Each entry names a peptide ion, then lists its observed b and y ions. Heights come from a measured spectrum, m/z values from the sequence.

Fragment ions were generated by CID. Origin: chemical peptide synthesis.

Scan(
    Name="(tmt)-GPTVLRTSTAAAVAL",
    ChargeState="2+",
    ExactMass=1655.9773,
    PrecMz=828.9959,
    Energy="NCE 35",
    mz=[287.192, 485.292, 571.840, 584.361, 607.359, 642.877, 678.396, 697.445, 727.930, 763.449, 1073.631, 1213.710, 1284.747, 1355.784, 1370.800, 1454.853],
    i=[1, 2, 3, 3, 6, 27, 91, 4, 100, 80, 3, 2, 3, 6, 3, 2],
    assignment=["b1", "b3", "b9++", "b4", "b10++", "b11++", "b12++", "b5", "b13++", "b14++", "y11", "b10", "b11", "b12", "y14", "b13"]
)

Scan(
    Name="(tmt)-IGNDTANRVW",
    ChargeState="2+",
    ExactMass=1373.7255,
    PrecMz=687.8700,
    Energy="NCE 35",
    mz=[304.166, 343.254, 400.276, 460.267, 488.236, 514.319, 516.747, 536.291, 574.310, 585.825, 629.346, 645.347, 730.393, 746.394, 801.430, 861.421, 915.473, 975.464, 1032.486],
    i=[1, 9, 3, 3, 1, 9, 1, 79, 2, 35, 100, 4, 11, 99, 12, 4, 7, 3, 26],
    assignment=["y2", "b1", "b2", "y3", "y8++", "b3", "y9++", "b8++", "y4", "b9++", "b4", "y5", "b5", "y6", "b6", "y7", "b7", "y8", "y9"]
)

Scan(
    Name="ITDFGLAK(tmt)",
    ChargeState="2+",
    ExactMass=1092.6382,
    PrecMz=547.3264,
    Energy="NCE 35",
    mz=[215.139, 330.166, 376.276, 382.747, 440.260, 447.313, 477.234, 490.784, 534.256, 560.397, 617.418, 647.340, 718.377, 764.487, 879.514],
    i=[4, 7, 68, 3, 6, 100, 13, 9, 21, 19, 41, 56, 38, 15, 13],
    assignment=["b2", "b3", "y1", "y5++", "y6++", "y2", "b4", "y7++", "b5", "y3", "y4", "b6", "b7", "y5", "y6"]
)

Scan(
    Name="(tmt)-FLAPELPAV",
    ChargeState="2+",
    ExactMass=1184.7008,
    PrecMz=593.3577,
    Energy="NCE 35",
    mz=[286.176, 399.260, 528.303, 561.360, 625.356, 787.455, 900.539],
    i=[58, 2, 2, 8, 7, 5, 100],
    assignment=["y3", "y4", "y5", "b3", "y6", "b5", "b6"]
)